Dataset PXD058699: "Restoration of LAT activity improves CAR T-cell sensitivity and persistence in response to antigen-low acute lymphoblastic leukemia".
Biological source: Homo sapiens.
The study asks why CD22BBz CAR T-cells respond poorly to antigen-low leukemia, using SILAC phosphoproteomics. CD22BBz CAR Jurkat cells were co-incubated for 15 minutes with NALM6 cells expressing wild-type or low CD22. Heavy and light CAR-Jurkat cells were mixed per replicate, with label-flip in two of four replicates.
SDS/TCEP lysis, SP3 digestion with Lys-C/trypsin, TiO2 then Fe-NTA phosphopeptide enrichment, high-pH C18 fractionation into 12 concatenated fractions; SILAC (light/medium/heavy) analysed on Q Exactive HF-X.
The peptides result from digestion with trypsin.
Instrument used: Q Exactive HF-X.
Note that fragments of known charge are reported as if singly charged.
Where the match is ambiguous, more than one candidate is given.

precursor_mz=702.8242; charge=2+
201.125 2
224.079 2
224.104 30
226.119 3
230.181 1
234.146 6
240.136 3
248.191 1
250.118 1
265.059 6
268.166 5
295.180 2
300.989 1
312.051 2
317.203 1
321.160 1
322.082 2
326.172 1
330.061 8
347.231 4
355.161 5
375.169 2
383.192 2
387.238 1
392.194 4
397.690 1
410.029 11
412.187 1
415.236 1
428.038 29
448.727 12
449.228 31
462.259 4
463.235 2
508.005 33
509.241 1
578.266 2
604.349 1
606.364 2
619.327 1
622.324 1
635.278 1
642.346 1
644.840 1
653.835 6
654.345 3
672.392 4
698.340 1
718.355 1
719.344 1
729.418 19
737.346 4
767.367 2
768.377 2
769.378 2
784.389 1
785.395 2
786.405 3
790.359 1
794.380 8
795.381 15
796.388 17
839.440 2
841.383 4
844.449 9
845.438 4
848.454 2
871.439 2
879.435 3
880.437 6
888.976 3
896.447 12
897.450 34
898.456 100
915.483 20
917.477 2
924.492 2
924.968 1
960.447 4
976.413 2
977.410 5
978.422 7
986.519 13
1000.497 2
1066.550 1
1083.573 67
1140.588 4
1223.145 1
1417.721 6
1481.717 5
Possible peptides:
1. S(ph)PGPAADGPIDLSK	near certain, 99%
Elemental formula: C57H94N15O24P
Calculated monoisotopic mass: 1403.6334 Da
Precursor mass error: +0.3 ppm
Bonds covered: 11 of 13
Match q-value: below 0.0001
Protein: Zinc finger protein ZFPM1 (ZFPM1, Q8IX07)
Position in protein: 786-799
Organism: Homo sapiens
Order not shown by the fragments: P9-I10, S13-K14
Annotated peaks:
898.46  y9-NH3
1083.57  y11
224.10  b3-H3PO4
915.48  y9
729.42  y7
986.52  y10
844.45  y8
653.84  parent-H3PO4++
234.15  y2
265.06  b2
355.16  int PAAD
268.17  int GPI
960.45  b11-H3PO4
1140.59  y12
462.26  y4
392.19  b5-H3PO4
347.23  y3
672.39  y6
226.12  int GPA
240.14  int PAA
463.24  b6-H3PO4
383.19  int DGPI
322.08  b3
201.13  int LS
578.27  b7-H3PO4
1066.55  y11-NH3
619.33  y13++
412.19  int PAADG
326.17  int PID
635.28  b8-H3PO4
509.24  int PGPAAD
321.16  b4-H3PO4